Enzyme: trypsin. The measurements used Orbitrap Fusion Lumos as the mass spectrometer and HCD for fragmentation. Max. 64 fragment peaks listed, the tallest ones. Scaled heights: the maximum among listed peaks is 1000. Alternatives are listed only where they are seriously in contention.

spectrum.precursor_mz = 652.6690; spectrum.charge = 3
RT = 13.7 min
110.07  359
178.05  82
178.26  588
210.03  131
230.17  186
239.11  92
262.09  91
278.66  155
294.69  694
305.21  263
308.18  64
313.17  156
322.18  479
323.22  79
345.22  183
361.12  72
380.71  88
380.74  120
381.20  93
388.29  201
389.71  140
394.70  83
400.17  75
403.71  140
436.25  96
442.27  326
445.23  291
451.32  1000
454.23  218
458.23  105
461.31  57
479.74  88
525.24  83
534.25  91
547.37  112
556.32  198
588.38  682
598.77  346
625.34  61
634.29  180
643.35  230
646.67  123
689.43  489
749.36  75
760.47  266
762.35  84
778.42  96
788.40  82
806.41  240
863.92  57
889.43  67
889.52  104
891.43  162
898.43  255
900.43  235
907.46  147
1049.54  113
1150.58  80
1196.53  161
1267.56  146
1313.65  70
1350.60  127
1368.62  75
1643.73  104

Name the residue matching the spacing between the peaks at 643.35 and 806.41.
They sit 163.06 apart, and that matches tyrosine (Y) (residue mass 163.06).

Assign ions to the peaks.
imm. H 110.07, int TH 239.11, int TC(cam) 262.09, b2(2+) 278.66, y2(2+) 294.69, cleaved tag 305.21, b3-H2O(2+) 313.17, b3(2+) 322.18, y3(2+) 345.22, int C(cam)EA 361.12, y4(2+) 380.74, b4-H2O(2+) 394.70, b4(2+) 403.71, y5-H2O(2+) 436.25, b1 442.27, b5-H2O(2+) 445.23, y1 451.32, b5(2+) 454.23, b6-H2O(2+) 525.24, b6(2+) 534.25, b2 556.32, y2 588.38, b7(2+) 598.77, b3-H2O 625.34, b8(2+) 634.29, b3 643.35, parent-H2O(3+) 646.67, y3 689.43, y10-NH3(2+) 749.36, y4 760.47, a4 778.42, b4-H2O 788.40, b4 806.41, b5 907.46, y6 1049.54, y7 1150.58, b7 1196.53, b8 1267.56, y8 1313.65, b9-H2O 1350.60, b9 1368.62

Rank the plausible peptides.
  (tmtpro)-HNSYTC(cam)EATHK(tmtpro) (very strong)

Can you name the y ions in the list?
y1, y2, y3, y4, y6, y7 and y8.